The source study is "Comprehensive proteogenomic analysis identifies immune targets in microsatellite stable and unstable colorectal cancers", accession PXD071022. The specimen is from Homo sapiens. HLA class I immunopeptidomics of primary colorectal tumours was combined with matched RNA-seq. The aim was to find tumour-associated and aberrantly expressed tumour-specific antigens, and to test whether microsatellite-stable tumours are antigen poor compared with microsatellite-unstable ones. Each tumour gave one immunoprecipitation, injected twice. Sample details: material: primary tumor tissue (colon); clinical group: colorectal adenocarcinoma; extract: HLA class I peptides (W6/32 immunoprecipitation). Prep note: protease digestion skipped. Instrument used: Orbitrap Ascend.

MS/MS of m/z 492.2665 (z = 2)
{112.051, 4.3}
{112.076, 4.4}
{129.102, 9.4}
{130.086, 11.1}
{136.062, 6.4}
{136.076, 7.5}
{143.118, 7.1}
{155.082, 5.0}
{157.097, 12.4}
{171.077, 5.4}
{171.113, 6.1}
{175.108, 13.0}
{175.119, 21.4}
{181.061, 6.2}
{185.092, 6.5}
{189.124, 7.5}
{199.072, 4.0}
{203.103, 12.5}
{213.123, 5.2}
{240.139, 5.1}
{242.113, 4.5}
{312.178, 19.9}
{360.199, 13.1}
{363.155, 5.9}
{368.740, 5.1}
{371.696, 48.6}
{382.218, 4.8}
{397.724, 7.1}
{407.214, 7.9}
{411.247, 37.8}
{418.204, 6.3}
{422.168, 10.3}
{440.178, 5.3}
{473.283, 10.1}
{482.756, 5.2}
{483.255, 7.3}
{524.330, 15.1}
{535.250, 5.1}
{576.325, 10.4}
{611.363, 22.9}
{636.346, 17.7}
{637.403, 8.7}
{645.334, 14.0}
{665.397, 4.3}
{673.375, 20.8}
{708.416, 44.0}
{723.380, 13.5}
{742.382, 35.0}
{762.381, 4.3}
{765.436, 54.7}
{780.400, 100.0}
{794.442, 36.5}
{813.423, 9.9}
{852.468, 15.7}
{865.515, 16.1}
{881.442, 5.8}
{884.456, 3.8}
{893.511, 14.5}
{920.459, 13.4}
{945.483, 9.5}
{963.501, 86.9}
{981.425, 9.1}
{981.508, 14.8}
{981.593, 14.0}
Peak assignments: y1 +R at 175.119 | y4 +GGE at 418.204 | y7 +GAV at 645.334 | y8 +P at 742.382 | y8^2 at 371.696 | y9 +A at 813.423 | y9^2 at 407.214 | y10 +A at 884.456 | b2 +VA at 171.113 | a2 at 143.118
Proposed peptides:
* VAAPGAVGGER - firm
PTMs: none; Elemental formula: C41H70N14O14; Calculated mass: 982.5196 Da; Cleavages seen: 6 of 10; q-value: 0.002; Source protein: Protein FAM83H (FAM83H, Q6ZRV2); Protein's organism: Homo sapiens
Likely co-fragmented peptide: ESGPSIVHR/2 at m/z 491.26, with y2 at 312.178 | y3 at 411.247 | y4 at 524.330 | y5 at 611.363 | y6 at 708.416 | y7 at 765.436 | y8 at 852.468